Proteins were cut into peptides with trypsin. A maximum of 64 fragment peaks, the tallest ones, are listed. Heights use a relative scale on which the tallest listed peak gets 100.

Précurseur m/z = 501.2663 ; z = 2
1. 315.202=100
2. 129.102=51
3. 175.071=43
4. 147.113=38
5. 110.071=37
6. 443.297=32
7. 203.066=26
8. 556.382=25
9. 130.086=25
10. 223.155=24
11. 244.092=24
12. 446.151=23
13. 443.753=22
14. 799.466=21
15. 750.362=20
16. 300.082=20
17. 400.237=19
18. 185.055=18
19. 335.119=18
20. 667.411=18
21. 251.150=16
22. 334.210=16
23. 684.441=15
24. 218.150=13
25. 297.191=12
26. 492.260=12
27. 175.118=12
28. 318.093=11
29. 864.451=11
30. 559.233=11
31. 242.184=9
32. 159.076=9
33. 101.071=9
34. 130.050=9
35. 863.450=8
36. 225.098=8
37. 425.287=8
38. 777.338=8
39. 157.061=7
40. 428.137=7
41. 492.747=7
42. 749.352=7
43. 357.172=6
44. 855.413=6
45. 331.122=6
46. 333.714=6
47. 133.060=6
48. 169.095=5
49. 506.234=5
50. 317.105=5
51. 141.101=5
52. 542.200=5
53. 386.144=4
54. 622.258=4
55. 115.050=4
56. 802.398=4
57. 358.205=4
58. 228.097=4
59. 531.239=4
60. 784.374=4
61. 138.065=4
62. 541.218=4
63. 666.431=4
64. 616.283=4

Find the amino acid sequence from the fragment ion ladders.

With m/z 501.2663 and charge 2+, the precursor has a neutral mass of 1000.518 Da.

The y ions, taken from the C-terminus, build up from water plus a proton (19.018):
y1 147.113: +128.095 = K
y2 218.150: +71.037 = A
y3 315.202: +97.052 = P
y4 443.297: +128.095 = K
y5 556.382: +113.085 = L/I
y6 684.441: +128.059 = Q
y7 799.466: +115.025 = D
Intact peptide (MH+) less the final y ion: 202.06 = perhaps A + M, or D + S (order unknown)

b series read N-terminus first; origin at a proton (1.007):
b2 203.066: +202.059 = perhaps A + M, or D + S (order unknown)
b3 318.093: +115.027 = D
b4 446.151: +128.058 = Q
b5 559.233: +113.082 = L/I
b? 855.413: +296.180 = a stretch of undetermined residues
MH+ - H2O - last b ion: 128.10 = K

What the steps support is (202.059 Da)DQLKPAK; they leave the rest open. Each L may be isoleucine.

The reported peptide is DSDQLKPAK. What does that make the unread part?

The gap of 202.059 is DS, calculated 202.059.
Its calculated mass is 1000.519 Da, and the precursor gives 1000.518.

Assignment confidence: 99%
Matched peaks: y1 at 147.113, y2 at 218.150, y3 at 315.202, y4 at 443.297, y5 at 556.382, y6 at 684.441, y7 at 799.466, y7(2+) at 400.237, y8(2+) at 443.753, b2 at 203.066, b3 at 318.093, b4 at 446.151, b5 at 559.233, b8 at 855.413, y1-H2O at 129.102, y1-NH3 at 130.086, y3-H2O at 297.191, y4-H2O at 425.287, y6-NH3 at 667.411, y6-NH3(2+) at 334.210, b2-H2O at 185.055, b3-H2O at 300.082, b4-H2O at 428.137, a2 at 175.071, a5 at 531.239, precursor-H2O(2+) at 492.260, precursor-NH3(2+) at 492.747, int. PA-CO at 141.101, int. PA at 169.095, int. LK at 242.184, int. DQ at 244.092, int. SDQ at 331.122, immonium Q at 101.071